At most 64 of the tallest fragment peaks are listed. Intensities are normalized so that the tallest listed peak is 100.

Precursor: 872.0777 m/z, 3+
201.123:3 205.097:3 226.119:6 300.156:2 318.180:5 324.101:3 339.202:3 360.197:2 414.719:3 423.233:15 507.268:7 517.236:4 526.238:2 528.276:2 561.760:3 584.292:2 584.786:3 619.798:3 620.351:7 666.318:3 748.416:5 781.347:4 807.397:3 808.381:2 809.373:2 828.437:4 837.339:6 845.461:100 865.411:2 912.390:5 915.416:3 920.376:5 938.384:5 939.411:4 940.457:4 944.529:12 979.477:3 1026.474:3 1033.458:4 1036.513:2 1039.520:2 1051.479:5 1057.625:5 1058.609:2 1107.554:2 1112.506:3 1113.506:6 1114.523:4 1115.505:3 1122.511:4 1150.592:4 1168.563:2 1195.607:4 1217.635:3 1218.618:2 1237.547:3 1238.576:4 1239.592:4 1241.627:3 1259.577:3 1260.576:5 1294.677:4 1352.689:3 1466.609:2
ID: YC(cam)VGDEITLADC(cam)C(cam)LVPQIFNAR
Est. probability: 99%
Other candidates: n/a
Calculated mass: 2613.2026 Da
Precursor error: +3.3 ppm
Share of listed intensity explained: 61%
Bonds covered: 14 of 21
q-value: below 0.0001
Order not fixed by the main ion series: Y1-C2, V3-I7, N20-R22
Fragment ions: 360.197 -> y3; 507.268 -> y4; 620.351 -> y5; 748.416 -> y6; 845.461 -> y7; 423.233 -> y7^2+; 944.529 -> y8; 1057.625 -> y9; 1217.635 -> y10; 324.101 -> b2; 837.339 -> b7; 938.384 -> b8; 1051.479 -> b9; 1122.511 -> b10; 1237.547 -> b11; 828.437 -> y7-17; 414.719 -> y7-17^2+; 920.376 -> b8-18; 1033.458 -> b9-18; 226.119 -> internal PQ; 300.156 -> internal LAD; 339.202 -> internal PQI

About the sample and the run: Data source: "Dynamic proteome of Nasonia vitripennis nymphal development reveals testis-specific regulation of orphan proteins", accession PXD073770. Sample from Nasonia vitripennis. Protease for the digest: trypsin. Analysis was carried out on Q Exactive HF.